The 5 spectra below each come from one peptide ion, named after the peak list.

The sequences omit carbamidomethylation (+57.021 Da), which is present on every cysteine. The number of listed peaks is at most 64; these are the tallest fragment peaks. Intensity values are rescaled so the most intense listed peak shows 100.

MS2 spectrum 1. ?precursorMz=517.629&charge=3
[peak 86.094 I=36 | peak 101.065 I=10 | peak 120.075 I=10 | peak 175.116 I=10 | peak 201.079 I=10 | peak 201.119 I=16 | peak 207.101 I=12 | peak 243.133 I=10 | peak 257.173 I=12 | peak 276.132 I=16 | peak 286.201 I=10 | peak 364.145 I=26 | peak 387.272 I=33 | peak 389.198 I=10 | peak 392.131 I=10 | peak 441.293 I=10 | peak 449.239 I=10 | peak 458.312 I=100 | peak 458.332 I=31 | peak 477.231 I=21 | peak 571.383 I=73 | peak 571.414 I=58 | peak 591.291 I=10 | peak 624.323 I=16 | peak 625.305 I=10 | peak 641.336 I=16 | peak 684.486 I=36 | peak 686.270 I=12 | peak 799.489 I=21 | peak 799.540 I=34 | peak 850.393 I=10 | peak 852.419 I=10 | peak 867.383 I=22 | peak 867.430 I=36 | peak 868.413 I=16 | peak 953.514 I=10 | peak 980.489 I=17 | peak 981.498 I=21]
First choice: YAEIFQDLLALVR
Conf.: 99%
Elemental formula: C73H115N17O20
Monoisotopic mass: 1549.8504 Da
Bond coverage: 8 of 12
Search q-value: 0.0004
From protein: Protein virilizer homolog (VIRMA, Q69YN4)
Position in protein: 1256-1268
Fragment ions:
[peak 86.094 I=36 "immonium L/I" | peak 101.065 I=10 "?" | peak 120.075 I=10 "?" | peak 175.116 I=10 "y1+" | peak 201.079 I=10 "?" | peak 201.119 I=16 "?" | peak 207.101 I=12 "?" | peak 243.133 I=10 "internal EI" | peak 257.173 I=12 "?" | peak 276.132 I=16 "internal FQ" | peak 286.201 I=10 "y5++" | peak 364.145 I=26 "b3+" | peak 387.272 I=33 "y3+" | peak 389.198 I=10 "?" | peak 392.131 I=10 "?" | peak 441.293 I=10 "?" | peak 449.239 I=10 "a4+" | peak 458.312 I=100 "y4+" | peak 458.332 I=31 "?" | peak 477.231 I=21 "b4+" | peak 571.383 I=73 "y5+" | peak 571.414 I=58 "?" | peak 591.291 I=10 "?" | peak 624.323 I=16 "?" | peak 625.305 I=10 "?" | peak 641.336 I=16 "?" | peak 684.486 I=36 "y6+" | peak 686.270 I=12 "?" | peak 799.489 I=21 "y7+" | peak 799.540 I=34 "?" | peak 850.393 I=10 "?" | peak 852.419 I=10 "?" | peak 867.383 I=22 "b7+" | peak 867.430 I=36 "?" | peak 868.413 I=16 "?" | peak 953.514 I=10 "?" | peak 980.489 I=17 "b8+" | peak 981.498 I=21 "b8+ isotope"]

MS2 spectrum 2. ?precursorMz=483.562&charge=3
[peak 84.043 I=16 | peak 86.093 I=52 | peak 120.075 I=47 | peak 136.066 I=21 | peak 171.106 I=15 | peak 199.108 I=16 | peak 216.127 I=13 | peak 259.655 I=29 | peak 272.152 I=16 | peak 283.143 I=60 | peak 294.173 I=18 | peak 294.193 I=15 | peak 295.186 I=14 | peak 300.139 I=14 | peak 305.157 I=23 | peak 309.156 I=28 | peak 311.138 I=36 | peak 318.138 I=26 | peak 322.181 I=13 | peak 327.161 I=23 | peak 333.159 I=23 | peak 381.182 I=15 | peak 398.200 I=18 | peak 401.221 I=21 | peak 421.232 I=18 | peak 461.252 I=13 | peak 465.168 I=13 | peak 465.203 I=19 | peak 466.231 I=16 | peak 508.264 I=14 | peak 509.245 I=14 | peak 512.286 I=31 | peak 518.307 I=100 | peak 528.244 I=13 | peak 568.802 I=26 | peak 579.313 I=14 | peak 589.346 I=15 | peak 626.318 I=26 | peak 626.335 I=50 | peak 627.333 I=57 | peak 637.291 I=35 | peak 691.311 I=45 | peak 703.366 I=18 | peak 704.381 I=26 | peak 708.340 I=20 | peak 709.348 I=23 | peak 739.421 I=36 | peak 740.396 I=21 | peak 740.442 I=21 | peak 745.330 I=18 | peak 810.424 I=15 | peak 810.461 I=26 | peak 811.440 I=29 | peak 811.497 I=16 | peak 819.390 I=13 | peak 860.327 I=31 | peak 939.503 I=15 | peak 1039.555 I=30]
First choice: FSTFFDDAPVFR
Conf.: 90%
Elemental formula: C70H93N15O19
Monoisotopic mass: 1447.6772 Da
Bond coverage: 4 of 11
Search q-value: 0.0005
From protein: Pre-mRNA-splicing factor ATP-dependent RNA helicase DHX16 (DHX16, O60231)
Position in protein: 560-571
Fragment ions:
[peak 84.043 I=16 "?" | peak 86.093 I=52 "?" | peak 120.075 I=47 "?" | peak 136.066 I=21 "?" | peak 171.106 I=15 "?" | peak 199.108 I=16 "?" | peak 216.127 I=13 "?" | peak 259.655 I=29 "y4++" | peak 272.152 I=16 "?" | peak 283.143 I=60 "?" | peak 294.173 I=18 "?" | peak 294.193 I=15 "?" | peak 295.186 I=14 "?" | peak 300.139 I=14 "?" | peak 305.157 I=23 "y2-NH3+" | peak 309.156 I=28 "?" | peak 311.138 I=36 "?" | peak 318.138 I=26 "?" | peak 322.181 I=13 "?" | peak 327.161 I=23 "?" | peak 333.159 I=23 "?" | peak 381.182 I=15 "?" | peak 398.200 I=18 "?" | peak 401.221 I=21 "?" | peak 421.232 I=18 "?" | peak 461.252 I=13 "?" | peak 465.168 I=13 "?" | peak 465.203 I=19 "?" | peak 466.231 I=16 "?" | peak 508.264 I=14 "?" | peak 509.245 I=14 "?" | peak 512.286 I=31 "?" | peak 518.307 I=100 "y4+" | peak 528.244 I=13 "?" | peak 568.802 I=26 "?" | peak 579.313 I=14 "?" | peak 589.346 I=15 "y5+" | peak 626.318 I=26 "?" | peak 626.335 I=50 "?" | peak 627.333 I=57 "?" | peak 637.291 I=35 "?" | peak 691.311 I=45 "?" | peak 703.366 I=18 "?" | peak 704.381 I=26 "y6+" | peak 708.340 I=20 "?" | peak 709.348 I=23 "?" | peak 739.421 I=36 "?" | peak 740.396 I=21 "?" | peak 740.442 I=21 "?" | peak 745.330 I=18 "b6+" | peak 810.424 I=15 "?" | peak 810.461 I=26 "?" | peak 811.440 I=29 "?" | peak 811.497 I=16 "?" | peak 819.390 I=13 "y7+" | peak 860.327 I=31 "?" | peak 939.503 I=15 "?" | peak 1039.555 I=30 "?"]

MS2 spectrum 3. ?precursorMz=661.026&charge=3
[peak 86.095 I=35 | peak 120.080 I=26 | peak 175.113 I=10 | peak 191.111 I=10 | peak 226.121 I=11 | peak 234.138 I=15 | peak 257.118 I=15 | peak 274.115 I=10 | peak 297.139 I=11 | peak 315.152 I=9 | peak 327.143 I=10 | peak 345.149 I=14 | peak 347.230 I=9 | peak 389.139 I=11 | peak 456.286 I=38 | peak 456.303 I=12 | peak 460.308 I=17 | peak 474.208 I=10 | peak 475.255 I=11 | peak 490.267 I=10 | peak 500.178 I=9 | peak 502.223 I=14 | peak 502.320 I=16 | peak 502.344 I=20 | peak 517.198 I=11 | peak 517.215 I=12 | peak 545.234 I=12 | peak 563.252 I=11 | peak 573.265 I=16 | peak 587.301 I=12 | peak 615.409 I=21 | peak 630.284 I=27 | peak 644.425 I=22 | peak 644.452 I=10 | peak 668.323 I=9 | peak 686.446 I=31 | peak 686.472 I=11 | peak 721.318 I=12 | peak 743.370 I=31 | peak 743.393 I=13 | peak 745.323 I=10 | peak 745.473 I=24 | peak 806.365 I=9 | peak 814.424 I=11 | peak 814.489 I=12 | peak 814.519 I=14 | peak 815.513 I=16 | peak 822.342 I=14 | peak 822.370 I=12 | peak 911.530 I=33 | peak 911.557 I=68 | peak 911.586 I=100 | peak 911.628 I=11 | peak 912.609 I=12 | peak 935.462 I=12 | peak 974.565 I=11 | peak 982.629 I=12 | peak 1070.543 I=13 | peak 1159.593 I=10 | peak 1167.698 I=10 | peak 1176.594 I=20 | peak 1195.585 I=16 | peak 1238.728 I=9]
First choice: IQDCLLAGQAPQALTLLR
Conf.: 90%
Elemental formula: C86H149N25O26S
Monoisotopic mass: 1980.0826 Da
Bond coverage: 10 of 17
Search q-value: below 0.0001
From protein: Protein timeless homolog (TIMELESS, Q9UNS1)
Position in protein: 603-620
Fragment ions:
[peak 86.095 I=35 "immonium L/I" | peak 120.080 I=26 "?" | peak 175.113 I=10 "?" | peak 191.111 I=10 "?" | peak 226.121 I=11 "?" | peak 234.138 I=15 "?" | peak 257.118 I=15 "?" | peak 274.115 I=10 "?" | peak 297.139 I=11 "?" | peak 315.152 I=9 "?" | peak 327.143 I=10 "?" | peak 345.149 I=14 "?" | peak 347.230 I=9 "?" | peak 389.139 I=11 "?" | peak 456.286 I=38 "y8++" | peak 456.303 I=12 "?" | peak 460.308 I=17 "?" | peak 474.208 I=10 "?" | peak 475.255 I=11 "?" | peak 490.267 I=10 "?" | peak 500.178 I=9 "b4-NH3+" | peak 502.223 I=14 "?" | peak 502.320 I=16 "?" | peak 502.344 I=20 "y4+" | peak 517.198 I=11 "?" | peak 517.215 I=12 "b4+" | peak 545.234 I=12 "?" | peak 563.252 I=11 "?" | peak 573.265 I=16 "?" | peak 587.301 I=12 "?" | peak 615.409 I=21 "y5+" | peak 630.284 I=27 "b5+" | peak 644.425 I=22 "?" | peak 644.452 I=10 "?" | peak 668.323 I=9 "?" | peak 686.446 I=31 "y6+" | peak 686.472 I=11 "?" | peak 721.318 I=12 "?" | peak 743.370 I=31 "b6+" | peak 743.393 I=13 "?" | peak 745.323 I=10 "?" | peak 745.473 I=24 "?" | peak 806.365 I=9 "?" | peak 814.424 I=11 "b7+" | peak 814.489 I=12 "?" | peak 814.519 I=14 "y7+" | peak 815.513 I=16 "?" | peak 822.342 I=14 "?" | peak 822.370 I=12 "?" | peak 911.530 I=33 "?" | peak 911.557 I=68 "y8+" | peak 911.586 I=100 "?" | peak 911.628 I=11 "?" | peak 912.609 I=12 "?" | peak 935.462 I=12 "?" | peak 974.565 I=11 "?" | peak 982.629 I=12 "y9+" | peak 1070.543 I=13 "b10+" | peak 1159.593 I=10 "?" | peak 1167.698 I=10 "y11+" | peak 1176.594 I=20 "?" | peak 1195.585 I=16 "?" | peak 1238.728 I=9 "y12+"]

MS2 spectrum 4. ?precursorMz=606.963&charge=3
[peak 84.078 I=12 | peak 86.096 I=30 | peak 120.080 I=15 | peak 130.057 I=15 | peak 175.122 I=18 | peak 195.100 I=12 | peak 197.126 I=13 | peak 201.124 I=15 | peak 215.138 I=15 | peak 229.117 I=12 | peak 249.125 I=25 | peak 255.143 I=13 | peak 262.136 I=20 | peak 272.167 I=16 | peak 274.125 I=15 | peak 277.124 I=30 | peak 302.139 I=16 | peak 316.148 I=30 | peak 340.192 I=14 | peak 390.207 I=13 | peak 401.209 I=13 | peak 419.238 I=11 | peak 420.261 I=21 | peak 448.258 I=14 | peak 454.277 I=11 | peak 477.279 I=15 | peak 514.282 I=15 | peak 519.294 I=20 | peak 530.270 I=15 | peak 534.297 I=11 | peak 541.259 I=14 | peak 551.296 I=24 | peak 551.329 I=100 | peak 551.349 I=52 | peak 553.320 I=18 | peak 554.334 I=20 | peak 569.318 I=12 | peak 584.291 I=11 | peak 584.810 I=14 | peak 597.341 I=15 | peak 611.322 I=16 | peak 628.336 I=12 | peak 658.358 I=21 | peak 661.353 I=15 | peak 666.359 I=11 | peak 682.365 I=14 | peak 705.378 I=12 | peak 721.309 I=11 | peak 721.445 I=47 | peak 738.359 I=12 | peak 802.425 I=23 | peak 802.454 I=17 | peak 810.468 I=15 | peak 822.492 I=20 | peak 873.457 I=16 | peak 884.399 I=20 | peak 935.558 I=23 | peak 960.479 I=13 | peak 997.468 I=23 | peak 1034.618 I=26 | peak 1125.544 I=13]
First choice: SDVASVNWSAPSQAFPR
Conf.: 90%
Elemental formula: C80H119N23O26
Monoisotopic mass: 1817.8697 Da
Bond coverage: 8 of 16
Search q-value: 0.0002
From protein: Tubulin-specific chaperone D (TBCD, Q9BTW9)
Position in protein: 952-968
Fragment ions:
[peak 84.078 I=12 "?" | peak 86.096 I=30 "?" | peak 120.080 I=15 "immonium F" | peak 130.057 I=15 "?" | peak 175.122 I=18 "y1+" | peak 195.100 I=12 "?" | peak 197.126 I=13 "?" | peak 201.124 I=15 "?" | peak 215.138 I=15 "?" | peak 229.117 I=12 "?" | peak 249.125 I=25 "?" | peak 255.143 I=13 "y2-NH3+" | peak 262.136 I=20 "?" | peak 272.167 I=16 "y2+" | peak 274.125 I=15 "?" | peak 277.124 I=30 "?" | peak 302.139 I=16 "b3+" | peak 316.148 I=30 "?" | peak 340.192 I=14 "?" | peak 390.207 I=13 "?" | peak 401.209 I=13 "?" | peak 419.238 I=11 "y3+" | peak 420.261 I=21 "?" | peak 448.258 I=14 "?" | peak 454.277 I=11 "?" | peak 477.279 I=15 "?" | peak 514.282 I=15 "?" | peak 519.294 I=20 "?" | peak 530.270 I=15 "?" | peak 534.297 I=11 "?" | peak 541.259 I=14 "b6-H2O+" | peak 551.296 I=24 "?" | peak 551.329 I=100 "?" | peak 551.349 I=52 "?" | peak 553.320 I=18 "?" | peak 554.334 I=20 "?" | peak 569.318 I=12 "?" | peak 584.291 I=11 "?" | peak 584.810 I=14 "?" | peak 597.341 I=15 "?" | peak 611.322 I=16 "?" | peak 628.336 I=12 "?" | peak 658.358 I=21 "?" | peak 661.353 I=15 "?" | peak 666.359 I=11 "?" | peak 682.365 I=14 "?" | peak 705.378 I=12 "y6+" | peak 721.309 I=11 "?" | peak 721.445 I=47 "?" | peak 738.359 I=12 "?" | peak 802.425 I=23 "y7+" | peak 802.454 I=17 "?" | peak 810.468 I=15 "?" | peak 822.492 I=20 "?" | peak 873.457 I=16 "y8+" | peak 884.399 I=20 "?" | peak 935.558 I=23 "?" | peak 960.479 I=13 "y9+" | peak 997.468 I=23 "?" | peak 1034.618 I=26 "?" | peak 1125.544 I=13 "?"]

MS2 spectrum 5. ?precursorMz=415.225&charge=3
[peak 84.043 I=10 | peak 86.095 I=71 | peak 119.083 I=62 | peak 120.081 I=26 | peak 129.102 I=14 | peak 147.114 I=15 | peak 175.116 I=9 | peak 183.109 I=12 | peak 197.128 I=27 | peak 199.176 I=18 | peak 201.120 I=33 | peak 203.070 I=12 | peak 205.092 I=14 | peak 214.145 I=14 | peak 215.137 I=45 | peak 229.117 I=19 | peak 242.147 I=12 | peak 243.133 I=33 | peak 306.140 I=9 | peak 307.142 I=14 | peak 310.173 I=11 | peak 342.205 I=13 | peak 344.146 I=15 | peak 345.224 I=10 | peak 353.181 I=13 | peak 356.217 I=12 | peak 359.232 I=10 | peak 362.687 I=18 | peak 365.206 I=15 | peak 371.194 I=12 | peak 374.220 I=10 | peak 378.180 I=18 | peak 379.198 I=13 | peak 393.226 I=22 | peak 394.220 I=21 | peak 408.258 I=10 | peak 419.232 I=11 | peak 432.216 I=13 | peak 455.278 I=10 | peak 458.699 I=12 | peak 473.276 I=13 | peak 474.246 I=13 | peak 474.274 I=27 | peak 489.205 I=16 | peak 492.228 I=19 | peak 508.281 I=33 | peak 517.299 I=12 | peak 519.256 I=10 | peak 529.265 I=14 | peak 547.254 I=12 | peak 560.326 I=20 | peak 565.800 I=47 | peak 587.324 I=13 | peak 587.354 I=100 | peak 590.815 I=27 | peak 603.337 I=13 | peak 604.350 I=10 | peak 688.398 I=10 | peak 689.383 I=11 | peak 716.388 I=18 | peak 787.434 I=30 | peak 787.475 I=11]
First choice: LDDIVQHIYK
Conf.: 99%
Elemental formula: C57H90N14O17
Monoisotopic mass: 1242.6608 Da
Bond coverage: 7 of 9
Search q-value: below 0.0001
From protein: Sperm-associated antigen 5 (SPAG5, Q96R06)
Position in protein: 1161-1170
Fragment ions:
[peak 84.043 I=10 "immonium Q-NH3" | peak 86.095 I=71 "immonium L/I" | peak 119.083 I=62 "?" | peak 120.081 I=26 "?" | peak 129.102 I=14 "y1-H2O+" | peak 147.114 I=15 "y1+" | peak 175.116 I=9 "?" | peak 183.109 I=12 "?" | peak 197.128 I=27 "?" | peak 199.176 I=18 "?" | peak 201.120 I=33 "a2+" | peak 203.070 I=12 "?" | peak 205.092 I=14 "?" | peak 214.145 I=14 "?" | peak 215.137 I=45 "?" | peak 229.117 I=19 "b2+" | peak 242.147 I=12 "?" | peak 243.133 I=33 "?" | peak 306.140 I=9 "?" | peak 307.142 I=14 "?" | peak 310.173 I=11 "y2+" | peak 342.205 I=13 "?" | peak 344.146 I=15 "b3+" | peak 345.224 I=10 "?" | peak 353.181 I=13 "?" | peak 356.217 I=12 "?" | peak 359.232 I=10 "?" | peak 362.687 I=18 "?" | peak 365.206 I=15 "?" | peak 371.194 I=12 "?" | peak 374.220 I=10 "?" | peak 378.180 I=18 "?" | peak 379.198 I=13 "?" | peak 393.226 I=22 "?" | peak 394.220 I=21 "y6++" | peak 408.258 I=10 "?" | peak 419.232 I=11 "?" | peak 432.216 I=13 "?" | peak 455.278 I=10 "?" | peak 458.699 I=12 "?" | peak 473.276 I=13 "?" | peak 474.246 I=13 "?" | peak 474.274 I=27 "?" | peak 489.205 I=16 "?" | peak 492.228 I=19 "?" | peak 508.281 I=33 "y8++" | peak 517.299 I=12 "?" | peak 519.256 I=10 "?" | peak 529.265 I=14 "?" | peak 547.254 I=12 "?" | peak 560.326 I=20 "y4+" | peak 565.800 I=47 "y9++" | peak 587.324 I=13 "?" | peak 587.354 I=100 "?" | peak 590.815 I=27 "?" | peak 603.337 I=13 "?" | peak 604.350 I=10 "?" | peak 688.398 I=10 "?" | peak 689.383 I=11 "?" | peak 716.388 I=18 "?" | peak 787.434 I=30 "y6+" | peak 787.475 I=11 "?"]

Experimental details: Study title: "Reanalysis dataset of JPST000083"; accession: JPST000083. The sample material stems from Homo sapiens. Deep proteome profiling of a human induced pluripotent stem cell line by single-shot LC-MS/MS on a two-meter monolithic silica C18 capillary column without prefractionation. there are no experimental groups. iPSC protein digest analysed without prefractionation on a two-meter monolithic silica C18 capillary column coupled to a TripleTOF 5600; data searched with ProteinPilot, X!Tandem and Comet against UniProt/Swiss-Prot human. The digest was prepared with trypsin. The data come from TripleTOF 5600.